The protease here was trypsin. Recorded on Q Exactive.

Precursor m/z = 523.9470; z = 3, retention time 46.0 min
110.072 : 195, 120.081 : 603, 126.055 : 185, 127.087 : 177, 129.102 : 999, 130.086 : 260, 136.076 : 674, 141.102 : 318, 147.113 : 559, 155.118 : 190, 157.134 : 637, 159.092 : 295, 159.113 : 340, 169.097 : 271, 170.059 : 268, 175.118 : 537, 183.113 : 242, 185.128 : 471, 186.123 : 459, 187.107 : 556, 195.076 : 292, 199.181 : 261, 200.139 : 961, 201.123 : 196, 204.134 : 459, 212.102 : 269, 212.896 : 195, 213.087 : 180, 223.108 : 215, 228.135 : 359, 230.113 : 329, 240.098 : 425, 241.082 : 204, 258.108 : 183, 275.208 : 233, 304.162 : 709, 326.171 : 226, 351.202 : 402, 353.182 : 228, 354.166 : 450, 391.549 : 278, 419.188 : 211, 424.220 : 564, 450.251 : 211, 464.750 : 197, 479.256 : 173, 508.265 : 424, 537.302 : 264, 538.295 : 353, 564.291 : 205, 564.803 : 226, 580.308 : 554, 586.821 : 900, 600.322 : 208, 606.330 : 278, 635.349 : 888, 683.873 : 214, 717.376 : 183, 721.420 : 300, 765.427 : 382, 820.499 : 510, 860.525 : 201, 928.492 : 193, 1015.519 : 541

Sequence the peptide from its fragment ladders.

Precursor m/z = 523.9470, charge = 3+, neutral mass = 1568.819 Da.

y-ion series, C-terminus onward, starting at 19.018 (water plus a proton):
y1 147.113: +128.095 = K
y2 204.134: +57.021 = G
y3 351.202: +147.068 = F
y4 479.256: +128.054 = Q
y5 580.308: +101.052 = T
y6 765.427: +185.119 = K(+57.02)
y7 928.492: +163.065 = Y
y8 1015.519: +87.027 = S
End of the y ladder to MH+: 554.31 = an unresolved gap

So far the sequence reads [554.31 Da]SYK[Carbamidomethyl]TQFGK, with masses in place of the unread parts.

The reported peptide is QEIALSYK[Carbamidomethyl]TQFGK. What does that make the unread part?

554.31 Da is QEIAL, whose residues add up to 554.306.
The whole peptide comes to 1568.820 Da, against 1568.819 measured.

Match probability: 0.90
Explained peaks:
m/z 147.113: y1+
m/z 204.134: y2+
m/z 351.202: y3+
m/z 479.256: y4+
m/z 580.308: y5+
m/z 765.427: y6+
m/z 928.492: y7+
m/z 464.750: y7++
m/z 1015.519: y8+
m/z 508.265: y8++
m/z 564.803: y9++
m/z 600.322: y10++
m/z 258.108: b2+
m/z 129.102: y1-H2O+
m/z 130.086: y1-NH3+
m/z 186.123: y2-H2O+
m/z 187.107: y2-NH3+
m/z 240.098: b2-H2O+
m/z 241.082: b2-NH3+
m/z 353.182: b3-H2O+
m/z 354.166: b3-NH3+
m/z 424.220: b4-H2O+
m/z 537.302: b5-H2O+
m/z 230.113: a2+
m/z 157.134: IA-CO internal
m/z 183.113: LS-H2O internal
m/z 185.128: IA internal
m/z 201.123: LS internal
m/z 120.081: imm. F
m/z 136.076: imm. Y